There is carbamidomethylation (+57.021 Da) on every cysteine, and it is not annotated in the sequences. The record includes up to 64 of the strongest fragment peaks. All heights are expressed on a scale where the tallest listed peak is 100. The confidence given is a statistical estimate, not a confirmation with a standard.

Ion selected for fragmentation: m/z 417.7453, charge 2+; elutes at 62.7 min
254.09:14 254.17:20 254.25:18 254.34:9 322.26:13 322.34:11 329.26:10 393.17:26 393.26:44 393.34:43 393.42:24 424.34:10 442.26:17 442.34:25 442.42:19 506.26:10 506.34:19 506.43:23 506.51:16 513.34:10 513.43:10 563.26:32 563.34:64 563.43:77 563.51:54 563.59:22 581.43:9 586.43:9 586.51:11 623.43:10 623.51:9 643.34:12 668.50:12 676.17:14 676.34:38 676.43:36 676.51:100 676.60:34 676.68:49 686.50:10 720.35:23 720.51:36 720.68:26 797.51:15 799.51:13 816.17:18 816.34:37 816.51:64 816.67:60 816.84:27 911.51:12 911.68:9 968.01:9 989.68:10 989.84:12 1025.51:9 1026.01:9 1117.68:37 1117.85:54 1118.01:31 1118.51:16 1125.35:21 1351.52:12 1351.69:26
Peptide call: TGLAAVFR, 0.70; or TGLAVAFR, 0.20
Peak identities (first sequence): b3-H2O+ 254.17 | y2+ 322.26 | b6+ 513.43 | y5+ 563.43 | y6+ 676.51

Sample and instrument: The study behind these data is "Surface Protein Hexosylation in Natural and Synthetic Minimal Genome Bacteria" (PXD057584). Species listed for the study: Mycoplasmoides genitalium G37 and Mycoplasma mycoides subsp. capri str. GM12. Experimental condition: strain: JCVI-Syn3A; material: membrane-enriched cell fraction; genotype: synthetic minimal genome; medium: SP4 medium with 3 mg/mL maltose; time: stationary phase; extract: trypsin/Lys-C digest, C18 cleanup. The protease here was trypsin. MS/MS acquired on LTQ Orbitrap Velos Pro. Fragments were measured at unit resolution, so match them within 0.5 m/z.